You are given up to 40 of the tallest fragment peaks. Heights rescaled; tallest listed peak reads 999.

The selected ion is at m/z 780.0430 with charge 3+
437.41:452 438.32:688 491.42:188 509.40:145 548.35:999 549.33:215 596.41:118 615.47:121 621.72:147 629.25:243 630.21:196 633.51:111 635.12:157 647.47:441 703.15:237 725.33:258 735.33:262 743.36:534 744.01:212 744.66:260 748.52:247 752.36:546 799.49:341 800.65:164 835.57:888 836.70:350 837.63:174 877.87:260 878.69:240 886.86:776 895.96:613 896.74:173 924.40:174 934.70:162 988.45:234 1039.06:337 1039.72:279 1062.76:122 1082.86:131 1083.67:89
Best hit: KGALETDNSN[+0.9840]SSAQVSTVGQTSR
How sure: less likely, 35%
Also possible: KGALETDN[+0.9840]SNSSAQVSTVGQTSR [less likely, 35%]; KGALETDNSNSSAQ[+0.9840]VSTVGQTSR [less likely, 10%]; none of these [less likely, 20%]
Taxon: Homo sapiens
Neutral mass: 2337.107 Da
Interpreted peaks under the best match: 491.42 -> y4; 548.35 -> y5; 549.33 -> y5 M+1; 647.47 -> y6; 703.15 -> b14++ or y14-H2O++; 748.52 -> y7; 752.36 -> b15++; 835.57 -> y8; 836.70 -> y8 M+1; 895.96 -> b18++; 924.40 -> b19++; 934.70 -> y9; 988.45 -> b20++; 1039.06 -> b21++; 1062.76 -> y10; 1082.86 -> b22++

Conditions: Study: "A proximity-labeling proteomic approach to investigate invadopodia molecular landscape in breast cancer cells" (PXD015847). The sample analysed here came from Homo sapiens. The sample: strain: MDA-MB-231; material: cells; extract: avidin pulldown of biotinylated proteins. The digestion used trypsin. Data acquired on LTQ Orbitrap Velos. Fragment m/z values are accurate only to about 0.5.